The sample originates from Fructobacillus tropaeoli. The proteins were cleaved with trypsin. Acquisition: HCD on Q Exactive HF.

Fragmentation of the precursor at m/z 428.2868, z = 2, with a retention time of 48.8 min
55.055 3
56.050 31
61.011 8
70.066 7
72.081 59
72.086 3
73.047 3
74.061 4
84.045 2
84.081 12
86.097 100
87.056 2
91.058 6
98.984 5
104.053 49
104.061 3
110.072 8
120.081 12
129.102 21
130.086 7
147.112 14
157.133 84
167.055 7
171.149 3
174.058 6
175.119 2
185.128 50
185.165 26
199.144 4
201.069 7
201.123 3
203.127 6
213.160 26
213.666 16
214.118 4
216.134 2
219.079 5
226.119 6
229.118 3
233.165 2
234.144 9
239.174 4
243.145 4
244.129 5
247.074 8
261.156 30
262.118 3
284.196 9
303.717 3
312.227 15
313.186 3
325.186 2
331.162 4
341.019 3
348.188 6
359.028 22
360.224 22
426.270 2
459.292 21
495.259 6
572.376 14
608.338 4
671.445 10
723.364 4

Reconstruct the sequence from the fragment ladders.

The neutral mass of the precursor (m/z 428.2868, 2+) is 854.559 Da.

y series | from C-terminus | start H2O + H+ (19.018):
y1 147.112: +128.094 = K
y2 261.156: +114.044 = N
y3 360.224: +99.068 = V
y4 459.292: +99.068 = V
y5 572.376: +113.084 = L/I
y6 671.445: +99.069 = V
From: last y ion; to: whole peptide (MH+); difference: 184.12 = possibly A + L/I (order not shown)

b ladder as read from the N-terminus, with a proton (1.007) as the base:
b2 185.128: +184.121 = possibly A + L/I (order not shown)
b3 284.196: +99.068 = V

Result: {184.121}VLVVNK, incomplete where a mass is shown. L stands for leucine or isoleucine, which have the same mass.

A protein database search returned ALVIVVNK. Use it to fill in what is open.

The gap of 184.121 is AL, calculated 184.121.
The peptide's calculated mass is 854.559 Da.

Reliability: very high
Fragment assignments:
147.112: y1
261.156: y2
360.224: y3
459.292: y4
572.376: y5
671.445: y6
185.128: b2
284.196: b3
129.102: y1-H2O
130.086: y1-NH3
243.145: y2-H2O
244.129: y2-NH3
157.133: a2
171.149: internal VV-CO
185.165: internal LV-CO
199.144: internal VV
213.160: internal LV
214.118: internal VN
312.227: internal VIV
313.186: internal VVN
426.270: internal IVVN
72.081: V immonium
84.081: K-NH3 immonium
86.097: L/I immonium
87.056: N immonium
Apparently also in the isolation window: MDLFNSK/2 at m/z 427.71, with y2 234.144, b2 247.074, y3 348.188, y4 495.259, y5 608.338, y6 723.364